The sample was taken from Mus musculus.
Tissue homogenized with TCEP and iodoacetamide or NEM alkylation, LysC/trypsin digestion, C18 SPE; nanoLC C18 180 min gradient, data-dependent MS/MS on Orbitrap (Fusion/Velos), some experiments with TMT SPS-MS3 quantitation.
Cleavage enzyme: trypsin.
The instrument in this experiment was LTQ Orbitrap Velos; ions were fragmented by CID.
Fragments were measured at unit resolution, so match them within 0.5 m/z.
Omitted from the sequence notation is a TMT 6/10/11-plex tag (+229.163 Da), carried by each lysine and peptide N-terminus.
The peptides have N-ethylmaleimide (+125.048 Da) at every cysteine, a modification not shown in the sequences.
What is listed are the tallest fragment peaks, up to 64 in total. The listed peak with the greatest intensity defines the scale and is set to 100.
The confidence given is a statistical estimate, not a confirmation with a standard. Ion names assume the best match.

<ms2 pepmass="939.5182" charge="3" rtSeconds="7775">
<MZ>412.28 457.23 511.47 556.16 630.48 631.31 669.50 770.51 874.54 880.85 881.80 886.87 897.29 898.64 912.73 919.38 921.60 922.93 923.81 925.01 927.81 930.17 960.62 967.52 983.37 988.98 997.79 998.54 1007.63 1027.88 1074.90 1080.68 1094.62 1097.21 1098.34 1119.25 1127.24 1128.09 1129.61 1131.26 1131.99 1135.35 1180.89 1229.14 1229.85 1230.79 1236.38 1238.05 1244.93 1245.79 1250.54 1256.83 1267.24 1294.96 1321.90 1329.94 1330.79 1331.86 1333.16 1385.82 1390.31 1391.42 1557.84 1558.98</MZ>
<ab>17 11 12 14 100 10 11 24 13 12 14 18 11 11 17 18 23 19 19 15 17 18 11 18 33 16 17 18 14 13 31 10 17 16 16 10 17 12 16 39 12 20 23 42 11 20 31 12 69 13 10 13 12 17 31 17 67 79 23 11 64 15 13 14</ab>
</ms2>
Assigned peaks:
630.48	y10^2+
988.98	y18^2+
1074.90	y20^2+ +TA
1131.26	y21^2+ +L
1180.89	y22^2+ +V
1244.93	y23^2+ +Q
457.23	b2 +VQ
669.50	b4 +VL
770.51	b5 +T
898.64	b7 +AG
1229.85	b10 +SLM
1385.82	b12 +GV
1557.84	b14 +GD
1129.61	b20^2+
1321.90	b23^2+ +VER
998.54	y8-NH3
967.52	b8-H2O
1080.68	b9-H2O
1558.98	b14 iso1
Rank 1: VQVLTAGSLMGVGDMISQQLVERR, probability 99%
Theoretical neutral mass: 2815.5251 Da
Intensity explained: 34%
Bond coverage: 12 of 23
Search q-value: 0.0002
Observed mass: 2815.533 Da